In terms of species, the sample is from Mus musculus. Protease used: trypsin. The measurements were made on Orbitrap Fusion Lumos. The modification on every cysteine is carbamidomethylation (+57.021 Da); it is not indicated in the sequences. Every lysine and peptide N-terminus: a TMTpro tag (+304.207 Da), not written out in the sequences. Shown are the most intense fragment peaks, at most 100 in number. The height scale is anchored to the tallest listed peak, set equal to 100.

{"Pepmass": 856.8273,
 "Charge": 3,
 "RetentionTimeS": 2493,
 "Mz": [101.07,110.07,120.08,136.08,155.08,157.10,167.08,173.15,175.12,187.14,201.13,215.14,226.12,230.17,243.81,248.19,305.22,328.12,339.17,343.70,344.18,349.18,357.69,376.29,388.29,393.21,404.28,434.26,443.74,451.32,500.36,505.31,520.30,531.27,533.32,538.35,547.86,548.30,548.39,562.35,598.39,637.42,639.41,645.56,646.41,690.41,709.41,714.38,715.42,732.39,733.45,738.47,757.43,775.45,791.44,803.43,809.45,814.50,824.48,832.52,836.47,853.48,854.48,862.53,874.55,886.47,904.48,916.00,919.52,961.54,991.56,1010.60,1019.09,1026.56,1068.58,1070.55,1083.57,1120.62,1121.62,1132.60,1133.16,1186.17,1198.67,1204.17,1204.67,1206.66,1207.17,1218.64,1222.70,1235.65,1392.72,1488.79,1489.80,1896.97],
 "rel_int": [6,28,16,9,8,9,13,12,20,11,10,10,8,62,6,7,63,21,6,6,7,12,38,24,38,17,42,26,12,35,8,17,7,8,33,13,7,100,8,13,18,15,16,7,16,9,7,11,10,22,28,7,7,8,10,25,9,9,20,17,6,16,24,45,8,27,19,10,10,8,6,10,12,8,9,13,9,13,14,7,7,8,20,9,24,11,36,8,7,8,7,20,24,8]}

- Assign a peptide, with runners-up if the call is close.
  VELSVSGQNLLDRDVTSK
Certainty: 0.99

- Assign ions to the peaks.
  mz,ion
101.07,imm Q
305.22,cleaved tag
376.29,a1
404.28,b1
451.32,y1
505.31,y6++
533.32,b2
538.35,y2
639.41,y3
646.41,b3
715.42,b4-H2O
733.45,b4
738.47,y4
814.50,b5-H2O
832.52,b5
836.47,y5-NH3
853.48,y5
916.00,b14++
1218.64,b9